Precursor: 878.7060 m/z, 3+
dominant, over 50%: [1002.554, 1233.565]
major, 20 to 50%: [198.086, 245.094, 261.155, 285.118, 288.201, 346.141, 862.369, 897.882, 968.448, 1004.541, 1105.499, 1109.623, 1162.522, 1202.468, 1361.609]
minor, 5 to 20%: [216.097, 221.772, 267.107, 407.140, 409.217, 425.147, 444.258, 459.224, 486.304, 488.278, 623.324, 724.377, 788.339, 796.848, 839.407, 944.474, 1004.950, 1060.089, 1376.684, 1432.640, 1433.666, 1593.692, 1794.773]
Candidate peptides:
* GGTSC(cam)YTIAMC(cam)AQAGHEDAMLSFR (very strong, 99%)
Modified residues: carbamidomethylation on C5 and carbamidomethylation on C11
Calculated mass: 2633.1131 Da
Matched intensity: 52%
Cleavages seen: 14 of 23
Species: Nitrospira moscoviensis
Precursor neutral mass: 2633.096 Da
Stretches of unproven order: G1-T3, S4-Y6, T7-I8, A19-L21, S22-R24
Labelled peaks: 198.086 = b3-18, 216.097 = b3, 267.107 = int. HE, 285.118 = b4-18, 409.217 = y3, 425.147 = int. C(cam)YT, 724.377 = y6, 788.339 = y14-17^2, 796.848 = y14^2, 839.407 = y7, 862.369 = y15^2, 897.882 = y16^2, 968.448 = y8, 1004.950 = y18^2, 1105.499 = y9, 1162.522 = y10, 1202.468 = b11, 1233.565 = y11, 1361.609 = y12, 1432.640 = y13, 1794.773 = y16

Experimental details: The biological source of the sample is Nitrospira moscoviensis. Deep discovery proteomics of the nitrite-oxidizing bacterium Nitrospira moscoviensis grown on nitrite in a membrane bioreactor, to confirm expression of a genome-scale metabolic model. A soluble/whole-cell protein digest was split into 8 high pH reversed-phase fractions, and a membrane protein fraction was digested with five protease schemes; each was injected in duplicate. Experimental condition: run type: fraction series; strain: M-1; genome: NZ_CP011801.1; material: cells; medium: NOB mineral salts medium with nitrite; setting: membrane bioreactor, steady state; extract: soluble protein fraction, high pH reversed-phase fractionated; fraction: high pH fraction 8. The digesting enzyme was trypsin. Instrument of acquisition: Q Exactive.